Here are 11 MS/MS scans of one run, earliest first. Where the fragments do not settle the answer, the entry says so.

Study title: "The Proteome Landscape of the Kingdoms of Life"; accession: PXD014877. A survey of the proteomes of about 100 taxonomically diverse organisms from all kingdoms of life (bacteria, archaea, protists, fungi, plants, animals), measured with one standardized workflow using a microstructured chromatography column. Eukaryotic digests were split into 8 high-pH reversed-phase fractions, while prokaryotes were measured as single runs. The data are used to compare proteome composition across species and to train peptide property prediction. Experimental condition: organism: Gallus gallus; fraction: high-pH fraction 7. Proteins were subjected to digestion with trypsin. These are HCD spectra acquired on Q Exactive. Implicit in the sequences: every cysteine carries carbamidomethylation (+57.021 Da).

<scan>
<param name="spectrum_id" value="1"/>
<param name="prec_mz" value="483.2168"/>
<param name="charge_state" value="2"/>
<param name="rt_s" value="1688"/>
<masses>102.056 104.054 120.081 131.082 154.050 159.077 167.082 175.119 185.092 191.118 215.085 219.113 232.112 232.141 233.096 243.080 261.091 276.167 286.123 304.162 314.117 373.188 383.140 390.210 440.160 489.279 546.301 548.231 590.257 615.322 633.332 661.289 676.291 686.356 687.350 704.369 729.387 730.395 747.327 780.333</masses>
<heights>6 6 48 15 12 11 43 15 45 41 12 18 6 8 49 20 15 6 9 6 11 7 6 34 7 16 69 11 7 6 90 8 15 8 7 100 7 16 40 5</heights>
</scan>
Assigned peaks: 175.12: y1 +R; 304.16: y2 +E; 548.23: y4 +DE; 676.29: y5 +Q; 747.33: y6 +A; 219.11: b2 +AF; 191.12: a2; 102.06: imm E; 120.08: imm F
Interpretation: AFAQDEER
Match probability: 80%
Close rivals: another sequence or form - 20%
Precursor neutral mass: 964.419 Da

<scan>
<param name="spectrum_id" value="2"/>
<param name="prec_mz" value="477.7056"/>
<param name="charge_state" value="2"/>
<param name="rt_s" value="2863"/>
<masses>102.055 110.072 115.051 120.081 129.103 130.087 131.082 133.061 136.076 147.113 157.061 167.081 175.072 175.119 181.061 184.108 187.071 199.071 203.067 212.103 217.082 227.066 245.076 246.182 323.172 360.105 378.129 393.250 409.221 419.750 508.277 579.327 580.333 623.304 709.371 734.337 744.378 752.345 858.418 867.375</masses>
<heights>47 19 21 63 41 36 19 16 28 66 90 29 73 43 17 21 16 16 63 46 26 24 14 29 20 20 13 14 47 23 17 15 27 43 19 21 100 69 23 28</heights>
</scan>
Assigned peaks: 147.11: y1 +K; 246.18: y2 +V; 393.25: y3 +F; 508.28: y4 +D; 623.30: y5 +D; 752.35: y6 +E; 867.38: y7 +D; 203.07: b2 +SD; 129.10: y1-H2O; 130.09: y1-NH3; 734.34: y6-H2O; 175.07: a2; 360.11: internal DED; 378.13: internal DDF; 102.06: imm E; 120.08: imm F
Interpretation: SDEDDFVK
Match probability: 99%
Formula: C40H59N9O18 | Protein's organism: Gallus gallus | Precursor neutral mass: 953.397 Da | Stretches of unproven order: none

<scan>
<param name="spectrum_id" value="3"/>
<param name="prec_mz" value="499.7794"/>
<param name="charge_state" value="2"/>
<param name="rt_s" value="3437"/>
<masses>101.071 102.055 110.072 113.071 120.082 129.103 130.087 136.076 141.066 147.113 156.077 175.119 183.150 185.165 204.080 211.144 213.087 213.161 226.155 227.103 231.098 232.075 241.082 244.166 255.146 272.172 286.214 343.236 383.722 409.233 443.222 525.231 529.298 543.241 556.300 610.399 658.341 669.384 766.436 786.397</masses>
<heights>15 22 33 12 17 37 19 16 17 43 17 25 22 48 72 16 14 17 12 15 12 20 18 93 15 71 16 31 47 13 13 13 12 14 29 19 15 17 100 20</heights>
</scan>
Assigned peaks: 147.11: y1 +K; 244.17: y2 +P; 529.30: y5 +GID; 658.34: y6 +E; 786.40: y7 +Q; 213.16: b2 +VL; 129.10: y1-H2O; 130.09: y1-NH3; 226.16: y2-H2O; 185.17: a2; 101.07: imm Q; 102.06: imm E
Interpretation: VLQEGIDPK
Match probability: 90%
Formula: C44H75N11O15 | Precursor neutral mass: 997.544 Da | Stretches of unproven order: V1-L2, G5-D7

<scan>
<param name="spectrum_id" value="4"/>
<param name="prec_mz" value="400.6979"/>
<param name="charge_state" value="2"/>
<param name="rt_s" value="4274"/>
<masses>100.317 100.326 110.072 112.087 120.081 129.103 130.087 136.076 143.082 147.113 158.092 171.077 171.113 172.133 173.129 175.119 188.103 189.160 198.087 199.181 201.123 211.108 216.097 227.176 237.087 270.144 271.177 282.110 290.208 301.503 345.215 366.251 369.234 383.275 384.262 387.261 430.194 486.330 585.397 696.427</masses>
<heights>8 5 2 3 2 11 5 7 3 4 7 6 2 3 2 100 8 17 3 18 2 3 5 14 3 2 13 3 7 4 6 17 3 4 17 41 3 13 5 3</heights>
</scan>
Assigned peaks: no ion series assigned
Interpretation: no peptide assigned
Precursor neutral mass: 799.381 Da

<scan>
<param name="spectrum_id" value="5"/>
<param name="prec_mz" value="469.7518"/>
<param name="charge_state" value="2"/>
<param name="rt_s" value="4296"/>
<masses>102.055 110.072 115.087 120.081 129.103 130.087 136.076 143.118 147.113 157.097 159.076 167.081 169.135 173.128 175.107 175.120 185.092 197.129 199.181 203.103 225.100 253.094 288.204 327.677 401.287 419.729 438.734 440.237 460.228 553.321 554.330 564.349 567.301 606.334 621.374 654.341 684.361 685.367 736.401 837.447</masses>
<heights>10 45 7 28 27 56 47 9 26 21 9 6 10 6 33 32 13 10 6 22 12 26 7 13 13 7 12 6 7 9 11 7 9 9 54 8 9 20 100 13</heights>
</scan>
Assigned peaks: 175.12: y1 +R; 288.20: y2 +L; 401.29: y3 +L; 564.35: y4 +Y; 621.37: y5 +G; 736.40: y6 +D; 837.45: y7 +T; 203.10: b2 +TT; 185.09: b2-H2O; 175.11: a2; 136.08: imm Y
Interpretation: TTDGYLLR
Match probability: 99%
Formula: C41H67N11O14 | Precursor neutral mass: 937.489 Da | Stretches of unproven order: none

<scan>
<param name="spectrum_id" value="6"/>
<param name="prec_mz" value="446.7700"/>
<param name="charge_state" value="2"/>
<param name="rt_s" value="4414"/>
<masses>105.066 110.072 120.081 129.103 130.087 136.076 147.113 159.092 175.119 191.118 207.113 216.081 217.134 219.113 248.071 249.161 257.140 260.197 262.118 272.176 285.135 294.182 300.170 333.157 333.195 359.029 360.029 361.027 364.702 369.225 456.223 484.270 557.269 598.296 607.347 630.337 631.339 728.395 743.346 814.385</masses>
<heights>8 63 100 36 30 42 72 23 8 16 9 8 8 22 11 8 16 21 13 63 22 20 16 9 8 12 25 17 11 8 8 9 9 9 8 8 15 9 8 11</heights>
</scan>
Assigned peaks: no ion series assigned
Interpretation: not identified
Precursor neutral mass: 891.525 Da

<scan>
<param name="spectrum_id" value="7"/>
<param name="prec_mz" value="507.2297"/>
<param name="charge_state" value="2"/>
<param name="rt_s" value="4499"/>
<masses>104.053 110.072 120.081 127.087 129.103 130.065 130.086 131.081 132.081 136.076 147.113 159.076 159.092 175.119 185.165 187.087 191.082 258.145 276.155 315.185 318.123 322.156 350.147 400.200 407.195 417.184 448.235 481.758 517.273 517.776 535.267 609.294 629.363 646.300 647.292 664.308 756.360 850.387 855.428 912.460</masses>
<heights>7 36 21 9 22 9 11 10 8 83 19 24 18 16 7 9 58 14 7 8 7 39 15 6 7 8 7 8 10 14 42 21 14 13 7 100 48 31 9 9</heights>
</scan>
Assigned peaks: 175.12: y1 +R; 448.24: y3 +LC; 535.27: y4 +S; 664.31: y5 +E; 850.39: y6 +W; 350.15: b2 +YW; 318.12: y2-NH3; 646.30: y5-H2O; 417.18: y6-NH3^2+; 322.16: a2; 136.08: imm Y; 159.09: imm W
Interpretation: YWESLCR
Match probability: 90%
Formula: C45H64N12O13S | Precursor neutral mass: 1012.445 Da | Stretches of unproven order: L5-C6

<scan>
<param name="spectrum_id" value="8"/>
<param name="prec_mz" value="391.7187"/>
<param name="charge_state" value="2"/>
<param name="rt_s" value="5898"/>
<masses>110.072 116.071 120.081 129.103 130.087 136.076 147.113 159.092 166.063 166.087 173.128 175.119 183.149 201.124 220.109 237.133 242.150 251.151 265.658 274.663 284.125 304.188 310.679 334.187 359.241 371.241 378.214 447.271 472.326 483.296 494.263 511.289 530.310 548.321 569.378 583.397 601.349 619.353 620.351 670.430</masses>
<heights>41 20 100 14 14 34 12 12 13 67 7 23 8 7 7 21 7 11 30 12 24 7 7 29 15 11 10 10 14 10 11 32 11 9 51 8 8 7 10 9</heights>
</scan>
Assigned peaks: no ion series assigned
Interpretation: not identified
Precursor neutral mass: 781.423 Da

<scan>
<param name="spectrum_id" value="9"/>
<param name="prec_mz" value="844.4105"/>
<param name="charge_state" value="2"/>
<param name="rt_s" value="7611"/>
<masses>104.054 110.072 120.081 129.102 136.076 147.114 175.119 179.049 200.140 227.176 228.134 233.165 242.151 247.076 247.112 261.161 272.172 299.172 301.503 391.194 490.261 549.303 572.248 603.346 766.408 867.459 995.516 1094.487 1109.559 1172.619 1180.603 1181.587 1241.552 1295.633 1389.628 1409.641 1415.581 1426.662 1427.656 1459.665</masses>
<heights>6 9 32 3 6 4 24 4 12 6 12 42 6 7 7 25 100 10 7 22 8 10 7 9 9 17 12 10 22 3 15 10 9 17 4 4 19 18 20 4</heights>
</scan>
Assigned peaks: no ion series assigned
Interpretation: no peptide assigned
Precursor neutral mass: 1686.806 Da

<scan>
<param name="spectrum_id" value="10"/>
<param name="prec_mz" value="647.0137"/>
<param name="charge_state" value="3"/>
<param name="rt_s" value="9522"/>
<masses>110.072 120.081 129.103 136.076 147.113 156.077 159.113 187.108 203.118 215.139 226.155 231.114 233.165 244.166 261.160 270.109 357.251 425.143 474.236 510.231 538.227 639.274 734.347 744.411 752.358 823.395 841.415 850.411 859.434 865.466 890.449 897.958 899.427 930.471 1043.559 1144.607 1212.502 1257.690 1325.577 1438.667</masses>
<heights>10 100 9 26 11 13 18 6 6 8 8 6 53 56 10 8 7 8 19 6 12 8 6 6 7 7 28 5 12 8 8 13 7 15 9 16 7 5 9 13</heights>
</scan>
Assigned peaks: no ion series assigned
Interpretation: none found
Precursor neutral mass: 1938.019 Da
Seems to contain ions of: FLDGDHLTLADCNLLPK (3+), giving 147.11: y1; 244.17: y2; 261.16: b2; 357.25: y3; 744.41: y6; 859.43: y7; 899.43: b8; 930.47: y8; 1043.56: y9; 1144.61: y10; 1257.69: y11

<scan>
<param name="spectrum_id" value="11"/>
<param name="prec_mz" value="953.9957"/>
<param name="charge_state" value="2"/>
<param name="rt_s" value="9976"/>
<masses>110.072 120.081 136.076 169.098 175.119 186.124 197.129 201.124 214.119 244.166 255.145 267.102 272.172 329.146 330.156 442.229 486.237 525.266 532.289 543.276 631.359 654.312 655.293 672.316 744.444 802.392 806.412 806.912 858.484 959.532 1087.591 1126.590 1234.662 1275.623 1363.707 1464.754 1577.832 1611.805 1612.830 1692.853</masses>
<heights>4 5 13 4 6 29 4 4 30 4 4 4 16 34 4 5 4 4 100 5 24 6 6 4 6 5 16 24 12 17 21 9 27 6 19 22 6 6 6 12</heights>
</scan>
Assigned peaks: no ion series assigned
Interpretation: no peptide assigned
Precursor neutral mass: 1905.977 Da